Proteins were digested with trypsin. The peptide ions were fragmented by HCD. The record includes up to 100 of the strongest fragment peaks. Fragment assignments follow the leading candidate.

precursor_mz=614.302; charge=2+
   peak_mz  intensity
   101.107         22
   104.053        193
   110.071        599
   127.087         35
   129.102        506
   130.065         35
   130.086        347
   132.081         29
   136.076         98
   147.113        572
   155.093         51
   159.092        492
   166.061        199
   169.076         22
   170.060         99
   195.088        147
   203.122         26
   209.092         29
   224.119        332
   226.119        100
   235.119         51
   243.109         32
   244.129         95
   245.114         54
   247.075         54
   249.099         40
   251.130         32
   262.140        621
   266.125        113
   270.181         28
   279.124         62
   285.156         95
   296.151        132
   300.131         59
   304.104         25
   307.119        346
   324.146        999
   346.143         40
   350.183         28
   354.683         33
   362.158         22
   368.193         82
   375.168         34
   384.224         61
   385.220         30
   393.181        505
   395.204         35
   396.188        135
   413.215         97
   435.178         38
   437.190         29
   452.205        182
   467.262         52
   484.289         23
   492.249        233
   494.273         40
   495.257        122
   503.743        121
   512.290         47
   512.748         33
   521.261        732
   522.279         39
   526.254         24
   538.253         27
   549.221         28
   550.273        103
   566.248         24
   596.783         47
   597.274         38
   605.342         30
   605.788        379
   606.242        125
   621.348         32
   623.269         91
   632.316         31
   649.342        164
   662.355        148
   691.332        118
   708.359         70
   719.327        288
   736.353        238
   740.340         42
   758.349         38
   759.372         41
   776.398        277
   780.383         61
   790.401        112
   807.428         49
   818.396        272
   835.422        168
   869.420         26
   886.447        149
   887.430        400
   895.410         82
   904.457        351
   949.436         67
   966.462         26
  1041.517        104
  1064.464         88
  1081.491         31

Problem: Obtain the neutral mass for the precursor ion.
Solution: Computed: 1226.589 Da. Method: (m/z − 1.00728) × 2.

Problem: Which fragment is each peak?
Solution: {"147.113": "y1 +K", "262.140": "y2 +D", "393.181": "y3 +M", "492.249": "y4 +V", "662.355": "y6 +GL", "776.398": "y7 +N", "904.457": "y8 +Q", "1041.517": "y9 +H", "521.261": "y9^2", "324.146": "b2 +WH", "452.205": "b3 +Q", "566.248": "b4 +N", "623.269": "b5 +G", "736.353": "b6 +L", "835.422": "b7 +V", "966.462": "b8 +M", "1081.491": "b9 +D", "129.102": "y1-H2O", "130.086": "y1-NH3", "244.129": "y2-H2O", "245.114": "y2-NH3", "375.168": "y3-H2O", "759.372": "y7-NH3", "886.447": "y8-H2O", "887.430": "y8-NH3", "512.748": "y9-NH3^2", "435.178": "b3-NH3", "549.221": "b4-NH3", "606.242": "b5-NH3", "719.327": "b6-NH3", "818.396": "b7-NH3", "949.436": "b8-NH3", "1064.464": "b9-NH3", "296.151": "a2", "538.253": "a4", "708.359": "a6", "807.428": "a7", "605.788": "prec-NH3^2", "243.109": "internal QN", "247.075": "internal MD", "266.125": "internal HQ", "270.181": "internal GLV", "285.156": "internal NGL", "300.131": "internal QNG", "346.143": "internal VMD", "384.224": "internal NGLV", "413.215": "internal QNGL", "437.190": "internal HQNG", "101.107": "immonium K", "104.053": "immonium M", "110.071": "immonium H", "159.092": "immonium W"}

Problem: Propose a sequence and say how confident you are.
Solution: WHQNGLVMDK, high

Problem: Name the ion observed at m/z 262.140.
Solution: The ion observed at m/z 262.140 is y2. It represents the last 2 residues (DK), charge 1+.

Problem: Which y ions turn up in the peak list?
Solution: y1, y2, y3, y4, y6, y7, y8 and y9.

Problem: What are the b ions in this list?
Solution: b2, b3, b4, b5, b6, b7, b8 and b9.

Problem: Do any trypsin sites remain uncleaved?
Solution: Count: 0.